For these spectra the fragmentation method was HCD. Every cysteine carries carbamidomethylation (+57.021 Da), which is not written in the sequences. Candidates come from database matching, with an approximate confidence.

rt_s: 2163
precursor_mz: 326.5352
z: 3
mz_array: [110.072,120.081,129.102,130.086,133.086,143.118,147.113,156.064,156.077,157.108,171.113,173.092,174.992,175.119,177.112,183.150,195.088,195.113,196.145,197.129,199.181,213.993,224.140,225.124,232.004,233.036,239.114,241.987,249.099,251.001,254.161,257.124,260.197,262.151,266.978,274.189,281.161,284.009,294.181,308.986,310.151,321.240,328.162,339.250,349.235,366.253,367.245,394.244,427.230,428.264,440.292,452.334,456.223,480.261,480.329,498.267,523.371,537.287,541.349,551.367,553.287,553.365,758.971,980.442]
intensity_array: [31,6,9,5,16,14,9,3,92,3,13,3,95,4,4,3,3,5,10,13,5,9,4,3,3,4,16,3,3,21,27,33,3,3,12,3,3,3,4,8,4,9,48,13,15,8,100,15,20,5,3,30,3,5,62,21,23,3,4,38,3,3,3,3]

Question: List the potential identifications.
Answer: {"RPLLAVATH": "99%"}

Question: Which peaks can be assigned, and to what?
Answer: 367.245 -> b3; 156.077 -> y1; 480.329 -> b4; 328.162 -> y3; 551.367 -> b5; 257.124 -> y2; 110.072 -> Imm-H; 452.334 -> a4; 254.161 -> b2; 523.371 -> a5; 498.267 -> y5; 427.230 -> y4; 239.114 -> y2-18; 349.235 -> b3-18; 143.118 -> internal AV-28; 339.250 -> a3; 171.113 -> internal AV; 480.261 -> y5-18; 175.119 -> b3-18(2+); 310.151 -> y3-18; 173.092 -> internal AT

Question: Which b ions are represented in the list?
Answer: b2, b3, b4 and b5.

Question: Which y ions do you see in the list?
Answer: y1, y2, y3, y4 and y5.

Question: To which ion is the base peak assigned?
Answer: m/z 367.245 corresponds to b3, i.e. the first 3 residues (RPL), charge 1+.

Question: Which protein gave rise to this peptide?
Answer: Acyl-coenzyme A thioesterase MBLAC2 (MBLAC2, Q68D91), residues 75 to 83.